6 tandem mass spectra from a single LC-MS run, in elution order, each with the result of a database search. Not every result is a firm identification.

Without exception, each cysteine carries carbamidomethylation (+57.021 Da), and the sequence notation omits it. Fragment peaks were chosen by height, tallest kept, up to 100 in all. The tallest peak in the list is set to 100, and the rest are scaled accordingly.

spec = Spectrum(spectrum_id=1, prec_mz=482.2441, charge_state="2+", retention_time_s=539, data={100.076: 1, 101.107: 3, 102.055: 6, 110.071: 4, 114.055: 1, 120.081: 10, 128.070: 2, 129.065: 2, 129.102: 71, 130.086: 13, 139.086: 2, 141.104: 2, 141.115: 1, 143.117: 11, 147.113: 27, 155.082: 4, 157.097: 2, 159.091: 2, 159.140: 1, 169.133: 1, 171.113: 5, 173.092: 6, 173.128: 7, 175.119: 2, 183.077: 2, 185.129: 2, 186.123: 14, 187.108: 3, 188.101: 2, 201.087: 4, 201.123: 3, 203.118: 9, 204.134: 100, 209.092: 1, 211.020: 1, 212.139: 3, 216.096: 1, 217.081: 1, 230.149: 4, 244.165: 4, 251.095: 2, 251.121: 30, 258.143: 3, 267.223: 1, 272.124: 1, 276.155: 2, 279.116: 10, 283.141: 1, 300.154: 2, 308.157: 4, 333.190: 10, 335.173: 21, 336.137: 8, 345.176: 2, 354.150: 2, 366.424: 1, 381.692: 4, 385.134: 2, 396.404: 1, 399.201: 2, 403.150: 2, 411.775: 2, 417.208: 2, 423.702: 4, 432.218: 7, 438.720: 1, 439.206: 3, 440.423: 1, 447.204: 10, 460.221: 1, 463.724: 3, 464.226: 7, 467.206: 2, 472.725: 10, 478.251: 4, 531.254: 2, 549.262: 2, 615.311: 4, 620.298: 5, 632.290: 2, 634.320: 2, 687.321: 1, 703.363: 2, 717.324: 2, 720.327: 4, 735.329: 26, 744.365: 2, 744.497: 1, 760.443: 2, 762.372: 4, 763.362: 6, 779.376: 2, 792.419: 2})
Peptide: unassigned

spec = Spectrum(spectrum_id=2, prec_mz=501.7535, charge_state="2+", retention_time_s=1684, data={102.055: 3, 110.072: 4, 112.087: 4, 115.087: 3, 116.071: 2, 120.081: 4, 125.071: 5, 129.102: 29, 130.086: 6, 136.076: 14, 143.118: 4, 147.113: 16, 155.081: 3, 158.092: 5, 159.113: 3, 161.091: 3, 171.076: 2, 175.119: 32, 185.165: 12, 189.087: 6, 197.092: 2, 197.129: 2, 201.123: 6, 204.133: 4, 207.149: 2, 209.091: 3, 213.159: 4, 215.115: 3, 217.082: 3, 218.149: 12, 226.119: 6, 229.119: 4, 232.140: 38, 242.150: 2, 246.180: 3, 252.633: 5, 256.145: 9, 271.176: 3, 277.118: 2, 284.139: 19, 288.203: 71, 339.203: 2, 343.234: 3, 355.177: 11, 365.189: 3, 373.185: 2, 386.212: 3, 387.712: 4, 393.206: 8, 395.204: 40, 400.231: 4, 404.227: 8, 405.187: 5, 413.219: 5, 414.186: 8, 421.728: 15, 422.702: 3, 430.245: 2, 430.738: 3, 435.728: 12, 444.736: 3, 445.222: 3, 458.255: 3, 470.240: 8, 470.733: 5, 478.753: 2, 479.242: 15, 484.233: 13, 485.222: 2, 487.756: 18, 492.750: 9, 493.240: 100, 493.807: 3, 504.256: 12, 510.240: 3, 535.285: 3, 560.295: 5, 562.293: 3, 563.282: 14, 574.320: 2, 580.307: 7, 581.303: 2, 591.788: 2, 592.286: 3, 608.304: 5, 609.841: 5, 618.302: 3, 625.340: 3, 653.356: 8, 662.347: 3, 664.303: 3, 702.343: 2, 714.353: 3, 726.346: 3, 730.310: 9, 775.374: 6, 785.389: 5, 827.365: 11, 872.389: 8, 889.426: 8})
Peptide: no reliable match

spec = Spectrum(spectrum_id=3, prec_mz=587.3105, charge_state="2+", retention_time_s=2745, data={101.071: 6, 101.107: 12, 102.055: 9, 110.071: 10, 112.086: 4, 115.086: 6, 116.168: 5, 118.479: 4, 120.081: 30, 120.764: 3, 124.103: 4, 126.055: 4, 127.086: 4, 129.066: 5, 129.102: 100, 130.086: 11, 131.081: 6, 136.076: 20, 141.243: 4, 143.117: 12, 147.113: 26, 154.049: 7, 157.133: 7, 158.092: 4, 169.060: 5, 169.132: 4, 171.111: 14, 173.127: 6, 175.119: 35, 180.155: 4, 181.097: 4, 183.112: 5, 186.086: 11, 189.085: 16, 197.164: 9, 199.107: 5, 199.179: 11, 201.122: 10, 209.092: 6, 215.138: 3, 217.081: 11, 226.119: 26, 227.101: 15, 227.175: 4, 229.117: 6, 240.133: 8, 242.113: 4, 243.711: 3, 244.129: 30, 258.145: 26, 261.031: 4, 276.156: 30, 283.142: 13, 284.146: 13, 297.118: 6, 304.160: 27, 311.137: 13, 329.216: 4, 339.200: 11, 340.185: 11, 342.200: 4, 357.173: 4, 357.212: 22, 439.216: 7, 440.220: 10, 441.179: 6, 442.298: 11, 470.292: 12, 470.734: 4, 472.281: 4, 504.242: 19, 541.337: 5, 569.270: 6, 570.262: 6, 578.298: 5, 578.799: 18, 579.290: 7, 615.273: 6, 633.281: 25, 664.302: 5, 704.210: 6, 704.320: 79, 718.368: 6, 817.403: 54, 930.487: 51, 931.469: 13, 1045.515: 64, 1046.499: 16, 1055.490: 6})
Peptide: KDIEDLRER
Estimated probability: 0.25
Lower-ranked matches: another sequence or form (0.75)
Peaks accounted for:
m/z 101.107: a1
m/z 102.055: immonium E
m/z 112.086: immonium R-17
m/z 158.092: y1-17
m/z 175.119: y1
m/z 226.119: b2-18
m/z 227.101: b2-17
m/z 244.129: b2
m/z 304.160: y2
m/z 329.216: a3
m/z 339.200: b3-18
m/z 340.185: b3-17
m/z 357.212: b3
m/z 578.298: precursor-18^2
m/z 578.799: precursor-17^2
m/z 817.403: y6
m/z 930.487: y7
m/z 1045.515: y8

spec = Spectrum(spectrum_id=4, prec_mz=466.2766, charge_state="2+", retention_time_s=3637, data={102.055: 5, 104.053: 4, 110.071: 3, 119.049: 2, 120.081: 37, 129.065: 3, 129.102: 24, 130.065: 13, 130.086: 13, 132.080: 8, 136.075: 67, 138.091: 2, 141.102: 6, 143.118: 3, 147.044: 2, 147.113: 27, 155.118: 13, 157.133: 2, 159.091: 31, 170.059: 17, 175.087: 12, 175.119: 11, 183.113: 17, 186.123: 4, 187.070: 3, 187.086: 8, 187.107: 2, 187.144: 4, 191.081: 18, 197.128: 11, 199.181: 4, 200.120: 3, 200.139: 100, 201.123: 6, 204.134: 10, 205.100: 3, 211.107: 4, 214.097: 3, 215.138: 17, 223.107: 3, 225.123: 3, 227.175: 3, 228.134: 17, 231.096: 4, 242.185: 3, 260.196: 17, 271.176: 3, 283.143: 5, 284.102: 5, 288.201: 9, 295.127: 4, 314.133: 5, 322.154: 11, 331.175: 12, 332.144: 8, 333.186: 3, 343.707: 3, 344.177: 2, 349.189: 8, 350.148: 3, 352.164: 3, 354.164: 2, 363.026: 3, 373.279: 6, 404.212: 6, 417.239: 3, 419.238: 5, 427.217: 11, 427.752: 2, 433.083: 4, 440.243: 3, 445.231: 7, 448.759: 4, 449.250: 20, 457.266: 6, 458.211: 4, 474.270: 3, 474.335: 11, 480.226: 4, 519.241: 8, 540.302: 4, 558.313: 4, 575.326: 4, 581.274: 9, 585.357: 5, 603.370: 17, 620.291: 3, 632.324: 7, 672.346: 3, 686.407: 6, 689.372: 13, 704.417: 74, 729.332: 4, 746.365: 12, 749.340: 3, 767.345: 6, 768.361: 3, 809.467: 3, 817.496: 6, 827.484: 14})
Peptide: NLTETLLK
Estimated probability: 0.98
Lower-ranked matches: none
Molecular formula: C41H74N10O14 | Monoisotopic mass: 930.5386 Da | Bonds covered: 6 of 7
Peaks accounted for:
m/z 102.055: immonium E
m/z 129.102: y1-18
m/z 130.086: y1-17
m/z 147.113: y1
m/z 200.139: a2
m/z 211.107: b2-17
m/z 228.134: b2
m/z 242.185: y2-18
m/z 260.196: y2
m/z 314.133: internal-TET-18
m/z 332.144: internal-TET
m/z 343.707: y6-18^2
m/z 373.279: y3
m/z 445.231: internal-LTET
m/z 457.266: precursor-18^2
m/z 585.357: y5-18
m/z 603.370: y5
m/z 672.346: b6
m/z 686.407: y6-18
m/z 704.417: y6
m/z 817.496: y7

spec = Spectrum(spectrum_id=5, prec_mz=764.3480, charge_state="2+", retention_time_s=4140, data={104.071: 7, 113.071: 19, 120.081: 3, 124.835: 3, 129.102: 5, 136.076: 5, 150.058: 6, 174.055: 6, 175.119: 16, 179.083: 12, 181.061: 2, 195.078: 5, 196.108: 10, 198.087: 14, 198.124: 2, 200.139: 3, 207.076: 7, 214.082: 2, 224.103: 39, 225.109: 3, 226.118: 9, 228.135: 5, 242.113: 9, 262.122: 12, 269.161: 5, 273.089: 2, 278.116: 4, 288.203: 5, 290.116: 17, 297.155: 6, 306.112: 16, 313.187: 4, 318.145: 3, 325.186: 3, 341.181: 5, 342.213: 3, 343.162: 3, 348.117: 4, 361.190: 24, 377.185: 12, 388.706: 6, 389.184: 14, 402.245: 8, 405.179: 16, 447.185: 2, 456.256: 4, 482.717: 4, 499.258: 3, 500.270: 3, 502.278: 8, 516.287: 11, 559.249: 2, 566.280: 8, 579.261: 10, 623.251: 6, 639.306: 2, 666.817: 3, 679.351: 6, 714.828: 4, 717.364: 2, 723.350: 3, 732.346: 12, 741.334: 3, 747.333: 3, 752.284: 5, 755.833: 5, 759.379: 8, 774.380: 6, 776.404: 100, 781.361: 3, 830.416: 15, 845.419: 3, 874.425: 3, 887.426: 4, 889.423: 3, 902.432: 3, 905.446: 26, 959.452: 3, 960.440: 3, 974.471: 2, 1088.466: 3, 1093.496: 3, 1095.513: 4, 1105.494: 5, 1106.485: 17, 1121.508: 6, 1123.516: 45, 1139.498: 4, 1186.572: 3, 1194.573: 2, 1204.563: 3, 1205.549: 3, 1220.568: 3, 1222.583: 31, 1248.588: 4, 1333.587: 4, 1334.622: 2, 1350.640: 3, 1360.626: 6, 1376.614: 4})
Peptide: unassigned

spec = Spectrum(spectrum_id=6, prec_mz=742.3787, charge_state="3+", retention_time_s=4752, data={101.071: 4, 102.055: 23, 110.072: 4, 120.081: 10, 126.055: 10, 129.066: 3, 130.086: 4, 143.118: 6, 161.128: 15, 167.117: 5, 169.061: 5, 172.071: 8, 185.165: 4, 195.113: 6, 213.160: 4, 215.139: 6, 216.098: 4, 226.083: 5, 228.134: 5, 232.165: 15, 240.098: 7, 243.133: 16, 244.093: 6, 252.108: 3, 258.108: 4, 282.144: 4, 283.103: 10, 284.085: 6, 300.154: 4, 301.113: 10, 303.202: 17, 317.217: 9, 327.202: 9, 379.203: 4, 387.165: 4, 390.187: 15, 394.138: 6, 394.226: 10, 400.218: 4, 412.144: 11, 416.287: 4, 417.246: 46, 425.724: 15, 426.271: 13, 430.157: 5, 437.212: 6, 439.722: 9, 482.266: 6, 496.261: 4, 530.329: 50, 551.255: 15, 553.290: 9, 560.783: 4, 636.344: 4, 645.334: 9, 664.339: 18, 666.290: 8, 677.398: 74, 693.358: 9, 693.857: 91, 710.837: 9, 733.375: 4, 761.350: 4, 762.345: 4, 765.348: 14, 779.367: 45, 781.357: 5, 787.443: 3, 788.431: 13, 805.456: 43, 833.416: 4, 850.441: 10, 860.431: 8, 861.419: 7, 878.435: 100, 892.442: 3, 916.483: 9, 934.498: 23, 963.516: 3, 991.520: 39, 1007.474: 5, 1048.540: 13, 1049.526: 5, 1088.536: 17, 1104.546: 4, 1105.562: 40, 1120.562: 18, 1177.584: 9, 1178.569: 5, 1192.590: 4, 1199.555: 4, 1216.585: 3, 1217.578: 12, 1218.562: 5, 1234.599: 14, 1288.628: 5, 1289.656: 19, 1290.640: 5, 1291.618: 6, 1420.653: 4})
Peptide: none found

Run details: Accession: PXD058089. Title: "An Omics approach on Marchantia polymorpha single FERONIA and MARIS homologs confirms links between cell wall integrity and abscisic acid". The sample analysed here came from Marchantia polymorpha. Sample conditions: run type: fraction series; material: thallus with rhizoids; pooled conditions: Tak-1, Tak-2, Mpfer-1, Mpmri-1; extract: strong cation exchange fractionation; fraction: SCX fraction 7. Protease for the digest: trypsin. Instrument used: Q Exactive Plus. Fragmentation used: HCD.